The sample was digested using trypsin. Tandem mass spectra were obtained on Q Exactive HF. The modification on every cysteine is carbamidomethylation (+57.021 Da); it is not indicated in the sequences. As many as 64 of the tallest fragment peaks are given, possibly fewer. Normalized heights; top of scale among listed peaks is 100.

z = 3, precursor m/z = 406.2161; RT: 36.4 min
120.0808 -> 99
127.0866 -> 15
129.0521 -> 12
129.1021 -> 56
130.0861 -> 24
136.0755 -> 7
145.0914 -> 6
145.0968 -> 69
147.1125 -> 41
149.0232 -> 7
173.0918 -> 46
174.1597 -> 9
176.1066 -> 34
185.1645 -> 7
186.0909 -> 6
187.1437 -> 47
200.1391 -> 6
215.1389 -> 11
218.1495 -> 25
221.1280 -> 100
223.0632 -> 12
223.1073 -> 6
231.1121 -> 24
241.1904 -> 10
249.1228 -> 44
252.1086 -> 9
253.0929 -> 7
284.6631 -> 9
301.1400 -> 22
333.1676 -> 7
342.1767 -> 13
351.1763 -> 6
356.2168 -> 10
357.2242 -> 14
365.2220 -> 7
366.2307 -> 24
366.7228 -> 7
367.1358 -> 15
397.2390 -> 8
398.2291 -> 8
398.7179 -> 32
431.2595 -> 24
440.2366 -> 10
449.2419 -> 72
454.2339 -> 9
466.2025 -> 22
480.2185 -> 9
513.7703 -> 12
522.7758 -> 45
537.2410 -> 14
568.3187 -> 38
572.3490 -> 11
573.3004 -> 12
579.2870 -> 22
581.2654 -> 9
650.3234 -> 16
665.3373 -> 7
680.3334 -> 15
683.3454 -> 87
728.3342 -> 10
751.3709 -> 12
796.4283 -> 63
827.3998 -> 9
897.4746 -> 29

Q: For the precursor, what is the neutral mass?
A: 1215.626 Da, i.e. (m/z − 1.00728) × 3.

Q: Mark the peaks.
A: {"147.1125": "y(1)", "218.1495": "y(2)", "431.2595": "y(4)", "568.3187": "y(5)", "284.6631": "y(5) 2+", "683.3454": "y(6)", "342.1767": "y(6) 2+", "796.4283": "y(7)", "398.7179": "y(7) 2+", "897.4746": "y(8)", "449.2419": "y(8) 2+", "522.7758": "y(9) 2+", "573.3004": "y(10) 2+", "173.0918": "b(2)", "129.1021": "y(1)-H2O", "130.0861": "y(1)-NH3", "200.1391": "y(2)-H2O", "665.3373": "y(6)-H2O", "333.1676": "y(6)-H2O 2+", "440.2366": "y(8)-H2O 2+", "513.7703": "y(9)-H2O 2+", "145.0968": "a(2)", "187.1437": "internal-TI-CO", "215.1389": "internal-TI", "221.1280": "internal-TF-CO", "231.1121": "internal-TF-H2O", "249.1228": "internal-TF", "252.1086": "internal-HN", "253.0929": "internal-DH", "351.1763": "internal-HNV", "367.1358": "internal-DHN", "466.2025": "internal-DHNV", "480.2185": "internal-IDHN", "120.0808": "imm F"}

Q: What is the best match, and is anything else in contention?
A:
- ATFTIDHNVAK (99%)

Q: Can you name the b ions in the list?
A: b2.

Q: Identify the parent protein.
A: Lipoprotein (JH395_03090, A0A0G9FCE5, Lactiplantibacillus plantarum), residues 93 to 103; the same sequence is also encoded elsewhere (other genes: 1).

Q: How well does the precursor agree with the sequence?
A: Using the theoretical m/z of 406.2155, one obtains an error of +1.4 ppm.